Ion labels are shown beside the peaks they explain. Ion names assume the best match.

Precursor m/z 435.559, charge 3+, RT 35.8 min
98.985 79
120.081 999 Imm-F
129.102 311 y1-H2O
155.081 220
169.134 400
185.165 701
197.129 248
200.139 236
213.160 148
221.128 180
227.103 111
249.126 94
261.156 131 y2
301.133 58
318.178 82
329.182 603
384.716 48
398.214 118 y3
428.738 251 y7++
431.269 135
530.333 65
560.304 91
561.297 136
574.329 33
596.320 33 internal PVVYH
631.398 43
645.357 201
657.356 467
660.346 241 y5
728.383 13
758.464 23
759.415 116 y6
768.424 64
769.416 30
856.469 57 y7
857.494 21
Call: EAFTPVVYHNK (prob. 99%)
Modified residues: none | Chemical formula: C61H89N15O17 | Monoisotopic mass: 1303.6561 Da | Share of listed intensity explained: 33% | Cleavages seen: 5 of 10

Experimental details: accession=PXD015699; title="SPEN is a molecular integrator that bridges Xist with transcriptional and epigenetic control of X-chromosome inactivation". Sample source (organism): Mus musculus. Sample details: material: nuclear extract; extract: GFP-trap immunoprecipitate. Proteolysis was carried out with trypsin. Fragmentation was carried out by HCD, with Q Exactive HF-X as the instrument.